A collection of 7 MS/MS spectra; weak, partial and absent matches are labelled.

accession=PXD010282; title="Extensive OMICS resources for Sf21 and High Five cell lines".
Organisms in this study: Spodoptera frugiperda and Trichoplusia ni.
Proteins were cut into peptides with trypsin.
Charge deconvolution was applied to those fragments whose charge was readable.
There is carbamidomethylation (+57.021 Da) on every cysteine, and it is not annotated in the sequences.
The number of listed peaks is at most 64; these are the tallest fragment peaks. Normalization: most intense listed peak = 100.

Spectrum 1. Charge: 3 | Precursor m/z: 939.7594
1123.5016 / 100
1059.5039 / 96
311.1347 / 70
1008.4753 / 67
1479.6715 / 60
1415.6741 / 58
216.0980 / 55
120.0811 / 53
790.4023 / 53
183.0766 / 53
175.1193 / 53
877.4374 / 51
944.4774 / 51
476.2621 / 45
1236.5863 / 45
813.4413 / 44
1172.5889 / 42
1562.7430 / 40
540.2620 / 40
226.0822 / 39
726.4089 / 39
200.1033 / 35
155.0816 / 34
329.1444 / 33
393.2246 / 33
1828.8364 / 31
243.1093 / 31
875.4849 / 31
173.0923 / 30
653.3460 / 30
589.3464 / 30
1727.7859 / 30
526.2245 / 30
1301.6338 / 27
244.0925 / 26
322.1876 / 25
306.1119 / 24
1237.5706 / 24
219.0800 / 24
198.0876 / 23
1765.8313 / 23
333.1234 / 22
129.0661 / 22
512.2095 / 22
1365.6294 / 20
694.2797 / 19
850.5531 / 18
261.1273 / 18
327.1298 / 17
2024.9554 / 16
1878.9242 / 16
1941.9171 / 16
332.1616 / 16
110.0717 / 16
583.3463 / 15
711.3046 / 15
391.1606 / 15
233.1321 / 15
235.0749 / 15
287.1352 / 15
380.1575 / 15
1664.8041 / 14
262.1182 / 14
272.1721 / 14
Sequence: EAQNTNAM(ox)LTTFNEIDMSHIM(ox)AFR [confident, 99%]
Peak identities: immonium H 110.0717, immonium F 120.0811, a2 173.0923, y1 175.1193, b2-H2O 183.0766, NT-H2O internal 198.0876, AQ internal 200.1033, NT internal 216.0980, AM(ox) internal 219.0800, NE-H2O internal 226.0822, M(ox)L-CO internal 233.1321, QN internal 243.1093, NE internal 244.0925, M(ox)L internal 261.1273, y4-NH3^2+ 262.1182, TNA internal 287.1352, b3-H2O 311.1347, y2 322.1876, b3 329.1444, AM(ox)L internal 332.1616, NAM(ox) internal 333.1234, FNE internal 391.1606, y3 393.2246, y4-CH4SO 476.2621, b5-H2O 526.2245, y4 540.2620, y5-CH4SO 589.3464, y5 653.3460, b7-H2O 711.3046, y6-CH4SO 726.4089, y6 790.4023, y7-CH4SO 813.4413, y7 877.4374, y8-CH4SO 944.4774, y8 1008.4753, y9-CH4SO 1059.5039, y9 1123.5016, y10-CH4SO 1172.5889, y10 1236.5863, y11-CH4SO 1301.6338, y11 1365.6294, y12-CH4SO 1415.6741, y12 1479.6715, y13-CH4SO 1562.7430, y14 1727.7859, y15 1828.8364, y16 1941.9171, y17-CH4SO 2024.9554

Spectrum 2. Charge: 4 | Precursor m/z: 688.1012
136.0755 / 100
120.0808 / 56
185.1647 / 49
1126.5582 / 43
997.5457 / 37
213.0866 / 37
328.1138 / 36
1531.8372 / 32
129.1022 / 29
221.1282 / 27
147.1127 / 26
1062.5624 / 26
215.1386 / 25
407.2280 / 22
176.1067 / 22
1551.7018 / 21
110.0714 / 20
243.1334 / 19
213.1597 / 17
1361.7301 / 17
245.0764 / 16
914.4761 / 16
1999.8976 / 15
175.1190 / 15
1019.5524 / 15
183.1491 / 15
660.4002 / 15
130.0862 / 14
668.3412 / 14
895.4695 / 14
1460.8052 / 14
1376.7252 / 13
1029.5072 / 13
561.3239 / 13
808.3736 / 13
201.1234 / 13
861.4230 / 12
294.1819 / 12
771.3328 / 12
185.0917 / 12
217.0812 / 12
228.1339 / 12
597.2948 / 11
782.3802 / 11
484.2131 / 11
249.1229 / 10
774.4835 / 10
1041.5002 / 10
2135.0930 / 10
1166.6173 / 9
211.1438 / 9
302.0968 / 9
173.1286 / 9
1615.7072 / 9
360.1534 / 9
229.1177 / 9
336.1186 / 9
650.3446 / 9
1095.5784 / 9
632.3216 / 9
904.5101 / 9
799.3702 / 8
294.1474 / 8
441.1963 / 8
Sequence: VLDEGTPDDLYAVLNHPHLELNFK [probable, 90%]
Peak identities: immonium H 110.0714, immonium F 120.0808, y1-H2O 129.1022, y1-NH3 130.0862, immonium Y 136.0755, y1 147.1127, a2 185.1647, b2 213.1597, y2 294.1819, DEG internal 302.0968, PDD internal 328.1138, PDDL internal 441.1963, y5 650.3446, y8 997.5457, y11 1361.7301, y12 1460.8052, y13 1531.8372, y18 2135.0930

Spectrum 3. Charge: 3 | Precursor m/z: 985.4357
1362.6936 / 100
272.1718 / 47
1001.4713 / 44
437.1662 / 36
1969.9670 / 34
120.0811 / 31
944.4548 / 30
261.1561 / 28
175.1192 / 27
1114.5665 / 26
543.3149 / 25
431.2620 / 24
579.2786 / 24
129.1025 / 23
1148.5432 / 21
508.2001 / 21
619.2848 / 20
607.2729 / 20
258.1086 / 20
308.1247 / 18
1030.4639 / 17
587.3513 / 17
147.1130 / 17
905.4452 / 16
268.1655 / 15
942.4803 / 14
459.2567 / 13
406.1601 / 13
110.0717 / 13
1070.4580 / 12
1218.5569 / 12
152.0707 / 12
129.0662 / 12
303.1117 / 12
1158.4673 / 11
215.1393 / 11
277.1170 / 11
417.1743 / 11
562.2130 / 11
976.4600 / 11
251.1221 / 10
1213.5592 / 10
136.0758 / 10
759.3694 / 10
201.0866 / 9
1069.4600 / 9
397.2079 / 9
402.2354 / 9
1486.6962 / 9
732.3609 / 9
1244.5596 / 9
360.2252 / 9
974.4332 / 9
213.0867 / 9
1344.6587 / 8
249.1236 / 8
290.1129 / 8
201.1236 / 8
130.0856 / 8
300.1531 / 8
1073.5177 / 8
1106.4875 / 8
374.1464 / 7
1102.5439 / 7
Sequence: HGLEDGDYVTFSEVQGM(ox)VELNGCEPR [possible, 60%]
Peak identities: immonium H 110.0717, immonium F 120.0811, immonium Y 136.0758, y1 175.1192, y2 272.1718, y8 974.4332, b10-H2O 1069.4600, y9 1073.5177, y11-CH4SO 1213.5592, y13-H2O 1486.6962

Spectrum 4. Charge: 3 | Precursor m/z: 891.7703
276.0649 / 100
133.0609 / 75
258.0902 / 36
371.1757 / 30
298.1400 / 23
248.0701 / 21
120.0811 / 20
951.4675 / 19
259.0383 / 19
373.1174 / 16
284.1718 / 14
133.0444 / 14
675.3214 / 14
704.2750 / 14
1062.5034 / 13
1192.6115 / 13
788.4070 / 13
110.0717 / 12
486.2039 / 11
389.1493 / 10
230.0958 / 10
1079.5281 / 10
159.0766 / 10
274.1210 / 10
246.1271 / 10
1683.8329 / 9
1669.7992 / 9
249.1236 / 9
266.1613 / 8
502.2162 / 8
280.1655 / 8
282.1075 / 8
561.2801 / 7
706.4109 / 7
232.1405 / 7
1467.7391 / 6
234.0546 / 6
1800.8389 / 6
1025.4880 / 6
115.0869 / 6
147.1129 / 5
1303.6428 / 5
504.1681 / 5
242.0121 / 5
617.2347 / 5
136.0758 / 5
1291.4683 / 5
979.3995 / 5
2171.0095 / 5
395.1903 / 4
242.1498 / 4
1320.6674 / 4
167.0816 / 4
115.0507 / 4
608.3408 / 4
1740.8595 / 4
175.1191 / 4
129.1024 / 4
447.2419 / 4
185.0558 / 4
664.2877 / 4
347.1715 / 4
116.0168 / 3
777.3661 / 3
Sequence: EFICNGLVGPPHDLVFTITESDGR [probable, 90%]
Peak identities: immonium H 110.0717, immonium F 120.0811, immonium C(cam) 133.0444, y1 175.1191, y2 232.1405, a2 249.1236, y3 347.1715, b6-NH3 704.2750, y7 777.3661, y9 1025.4880, b12-H2O 1303.6428, y15 1683.8329, y16 1740.8595

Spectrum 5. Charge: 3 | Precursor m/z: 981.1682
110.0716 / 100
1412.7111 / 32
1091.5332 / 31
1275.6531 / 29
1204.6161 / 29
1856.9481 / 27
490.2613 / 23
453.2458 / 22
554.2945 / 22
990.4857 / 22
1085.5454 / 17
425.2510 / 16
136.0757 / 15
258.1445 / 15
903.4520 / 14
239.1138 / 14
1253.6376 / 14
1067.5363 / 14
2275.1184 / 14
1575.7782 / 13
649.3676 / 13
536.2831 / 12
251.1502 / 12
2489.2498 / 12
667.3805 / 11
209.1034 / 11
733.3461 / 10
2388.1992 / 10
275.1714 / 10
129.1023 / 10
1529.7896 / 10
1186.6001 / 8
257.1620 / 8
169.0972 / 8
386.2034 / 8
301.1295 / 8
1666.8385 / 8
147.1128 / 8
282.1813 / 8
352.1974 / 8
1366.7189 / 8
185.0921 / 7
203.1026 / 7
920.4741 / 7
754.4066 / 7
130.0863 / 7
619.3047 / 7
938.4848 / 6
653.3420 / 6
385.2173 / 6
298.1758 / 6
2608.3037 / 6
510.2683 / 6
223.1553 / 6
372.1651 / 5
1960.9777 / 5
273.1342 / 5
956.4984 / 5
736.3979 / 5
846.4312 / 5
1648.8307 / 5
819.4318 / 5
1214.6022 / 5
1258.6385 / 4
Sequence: TTLHTLSTTEPALYHALTSGLNESQQK [confident, 99%]
Peak identities: immonium H 110.0716, y1-H2O 129.1023, y1-NH3 130.0863, immonium Y 136.0757, y1 147.1128, PA internal 169.0972, b2-H2O 185.0921, b2 203.1026, HA internal 209.1034, LH-CO internal 223.1553, HT internal 239.1138, LH internal 251.1502, y2-H2O 257.1620, y2-NH3 258.1445, YH-CO internal 273.1342, y2 275.1714, PAL internal 282.1813, b3-H2O 298.1758, YH internal 301.1295, TLH internal 352.1974, YHA internal 372.1651, y3-H2O 385.2173, y3-NH3 386.2034, a4 425.2510, b4 453.2458, y4 490.2613, b5-H2O 536.2831, b5 554.2945, y5 619.3047, b6-H2O 649.3676, PALYHA internal 653.3420, b6 667.3805, y6 733.3461, b7-H2O 736.3979, b7 754.4066, y7 846.4312, y8 903.4520, b9-H2O 938.4848, b9 956.4984, y9 990.4857, b10-H2O 1067.5363, b10 1085.5454, y10 1091.5332, y11-H2O 1186.6001, y11 1204.6161, b12 1253.6376, y12 1275.6531, b13 1366.7189, y13 1412.7111, b14 1529.7896, y14 1575.7782, b15-H2O 1648.8307, b15 1666.8385, y17 1856.9481, y21 2275.1184, y22 2388.1992, y23 2489.2498, y24-H2O 2608.3037

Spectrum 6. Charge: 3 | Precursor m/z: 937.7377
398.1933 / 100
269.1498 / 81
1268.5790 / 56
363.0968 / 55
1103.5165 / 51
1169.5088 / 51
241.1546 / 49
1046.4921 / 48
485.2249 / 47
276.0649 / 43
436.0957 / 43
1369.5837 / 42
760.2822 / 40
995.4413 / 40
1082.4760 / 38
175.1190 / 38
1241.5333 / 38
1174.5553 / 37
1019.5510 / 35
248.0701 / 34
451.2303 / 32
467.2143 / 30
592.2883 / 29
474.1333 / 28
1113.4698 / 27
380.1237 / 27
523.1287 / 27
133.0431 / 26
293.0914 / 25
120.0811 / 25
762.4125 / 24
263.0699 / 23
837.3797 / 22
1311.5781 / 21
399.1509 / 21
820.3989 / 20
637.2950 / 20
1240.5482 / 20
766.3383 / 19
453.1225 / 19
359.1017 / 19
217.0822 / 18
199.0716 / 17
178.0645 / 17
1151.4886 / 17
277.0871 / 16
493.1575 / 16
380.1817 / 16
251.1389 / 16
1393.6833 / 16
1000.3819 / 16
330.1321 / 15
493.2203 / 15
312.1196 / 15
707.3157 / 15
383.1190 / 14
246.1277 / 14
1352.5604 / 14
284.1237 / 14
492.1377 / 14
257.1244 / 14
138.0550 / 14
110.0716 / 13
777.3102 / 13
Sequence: FAEEHPECLQQMAASSGTAEADFER [confident, 99%]
Peak identities: immonium H 110.0716, immonium F 120.0811, immonium C(cam) 133.0431, y1 175.1190, AEE-H2O internal 312.1196, AEE internal 330.1321, y3 451.2303, y5 637.2950, y6 766.3383, y7 837.3797, y9 995.4413, b8 1000.3819, y10 1082.4760, b9 1113.4698, y11-H2O 1151.4886, y11 1169.5088, y12 1240.5482, b10 1241.5333, y13 1311.5781, b11-NH3 1352.5604, b11 1369.5837

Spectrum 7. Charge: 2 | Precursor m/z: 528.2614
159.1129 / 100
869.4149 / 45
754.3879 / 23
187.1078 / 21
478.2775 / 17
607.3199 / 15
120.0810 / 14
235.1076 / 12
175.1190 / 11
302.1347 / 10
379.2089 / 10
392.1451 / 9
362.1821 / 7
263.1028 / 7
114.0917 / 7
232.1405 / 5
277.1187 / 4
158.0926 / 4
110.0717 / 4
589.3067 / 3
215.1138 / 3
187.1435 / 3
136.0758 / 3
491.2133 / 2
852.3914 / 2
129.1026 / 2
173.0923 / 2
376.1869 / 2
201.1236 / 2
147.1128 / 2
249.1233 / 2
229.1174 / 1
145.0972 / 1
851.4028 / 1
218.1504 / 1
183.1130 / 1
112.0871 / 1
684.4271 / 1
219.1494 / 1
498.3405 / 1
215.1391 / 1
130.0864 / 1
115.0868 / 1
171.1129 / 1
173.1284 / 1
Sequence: SVDFEVFGR [confident, 99%]
Peak identities: immonium R-NH3 112.0871, immonium F 120.0810, y1-NH3 158.0926, a2 159.1129, y1 175.1190, b2 187.1078, EV-CO internal 201.1236, y2-NH3 215.1138, EV internal 229.1174, y2 232.1405, DF-CO internal 235.1076, FE-CO internal 249.1233, DF internal 263.1028, FE internal 277.1187, b3 302.1347, y3-NH3 362.1821, FEV internal 376.1869, y3 379.2089, DFE internal 392.1451, y4 478.2775, VDFE internal 491.2133, y5-H2O 589.3067, y5 607.3199, y6 754.3879, y7-H2O 851.4028, y7-NH3 852.3914, y7 869.4149